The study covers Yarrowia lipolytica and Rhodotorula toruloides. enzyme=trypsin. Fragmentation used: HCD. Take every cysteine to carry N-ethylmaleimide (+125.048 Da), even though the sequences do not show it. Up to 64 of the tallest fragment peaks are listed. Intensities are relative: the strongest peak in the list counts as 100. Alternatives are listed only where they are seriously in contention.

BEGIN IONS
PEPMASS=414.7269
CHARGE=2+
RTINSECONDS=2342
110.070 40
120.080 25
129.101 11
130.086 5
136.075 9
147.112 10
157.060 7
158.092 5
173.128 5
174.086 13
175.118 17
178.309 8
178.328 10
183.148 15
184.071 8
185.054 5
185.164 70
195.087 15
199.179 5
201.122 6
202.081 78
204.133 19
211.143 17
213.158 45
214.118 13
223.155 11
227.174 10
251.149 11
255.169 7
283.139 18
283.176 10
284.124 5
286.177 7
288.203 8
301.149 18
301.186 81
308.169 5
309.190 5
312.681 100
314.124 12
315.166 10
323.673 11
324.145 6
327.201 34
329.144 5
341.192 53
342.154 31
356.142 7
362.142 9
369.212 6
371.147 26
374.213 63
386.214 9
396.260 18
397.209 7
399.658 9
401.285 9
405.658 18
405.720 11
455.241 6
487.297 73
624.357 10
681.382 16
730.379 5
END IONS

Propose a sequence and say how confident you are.
FGHLAQR (98%)

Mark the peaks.
110.070 [Imm-H], 120.080 [Imm-F], 158.092 [y1-NH3], 175.118 [y1], 308.169 [internal GHL], 312.681 [y5²⁺], 324.145 [b3-H2O], 341.192 [y6²⁺], 342.154 [b3], 374.213 [y3], 405.720 [parent-H2O²⁺], 455.241 [b4], 487.297 [y4], 624.357 [y5], 681.382 [y6]

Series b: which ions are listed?
b3 and b4.

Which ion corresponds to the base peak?
Identity of m/z 312.681: y5²⁺ - the last 5 residues (HLAQR), charge 2+.